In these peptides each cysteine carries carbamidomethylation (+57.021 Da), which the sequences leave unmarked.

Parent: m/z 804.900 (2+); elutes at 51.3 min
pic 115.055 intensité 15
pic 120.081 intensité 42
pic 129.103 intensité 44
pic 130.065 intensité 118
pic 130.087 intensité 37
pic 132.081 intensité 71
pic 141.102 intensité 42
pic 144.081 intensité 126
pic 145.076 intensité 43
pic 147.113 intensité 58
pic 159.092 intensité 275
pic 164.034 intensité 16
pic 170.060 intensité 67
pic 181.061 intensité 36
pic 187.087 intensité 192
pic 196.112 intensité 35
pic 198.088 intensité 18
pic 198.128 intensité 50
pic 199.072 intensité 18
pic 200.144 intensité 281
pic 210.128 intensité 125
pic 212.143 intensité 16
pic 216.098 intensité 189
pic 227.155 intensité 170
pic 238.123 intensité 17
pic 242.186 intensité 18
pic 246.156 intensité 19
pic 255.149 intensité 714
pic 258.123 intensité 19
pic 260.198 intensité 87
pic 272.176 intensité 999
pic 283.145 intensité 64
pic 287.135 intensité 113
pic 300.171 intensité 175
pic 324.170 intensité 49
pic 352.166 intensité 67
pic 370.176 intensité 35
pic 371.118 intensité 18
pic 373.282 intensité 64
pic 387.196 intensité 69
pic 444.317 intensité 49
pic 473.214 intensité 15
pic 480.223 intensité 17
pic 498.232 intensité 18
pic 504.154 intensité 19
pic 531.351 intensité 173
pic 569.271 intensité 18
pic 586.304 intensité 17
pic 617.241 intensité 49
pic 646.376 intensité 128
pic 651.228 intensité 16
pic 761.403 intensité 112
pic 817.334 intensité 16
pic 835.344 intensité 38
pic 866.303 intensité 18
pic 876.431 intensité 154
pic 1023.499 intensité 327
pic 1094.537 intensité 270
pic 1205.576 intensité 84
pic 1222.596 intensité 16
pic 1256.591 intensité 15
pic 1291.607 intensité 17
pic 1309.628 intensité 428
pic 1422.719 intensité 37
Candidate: WISQAFDDDSALLK
Probability: 99%
Competing matches: nothing close
Chemical formula: C73H109N17O24
Explained intensity: 60%
Protein: Deoxyhypusine hydroxylase (DOHH, Q9BU89)
Residues: 42-55
Observed mass: 1607.785 Da
Order not fixed by the main ion series: none
Peak identities:
y1	147.113
y2	260.198
y3	373.282
y4	444.317
y5	531.351
y6	646.376
y7	761.403
y8	876.431
y9	1023.499
y10	1094.537
y11	1222.596
y12	1309.628
y13	1422.719
b2	300.171
b5	586.304
y1-H2O	129.103
y1-NH3	130.087
y2-H2O	242.186
y11-NH3	1205.576
y12-H2O	1291.607
b4-NH3	498.232
b5-NH3	569.271
a2	272.176
internal-SQ-H2O	198.088
internal-SQ	216.098
internal-SQA	287.135
immonium F	120.081
immonium W	159.092

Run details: Species of origin: Homo sapiens. For these spectra the fragmentation method was HCD.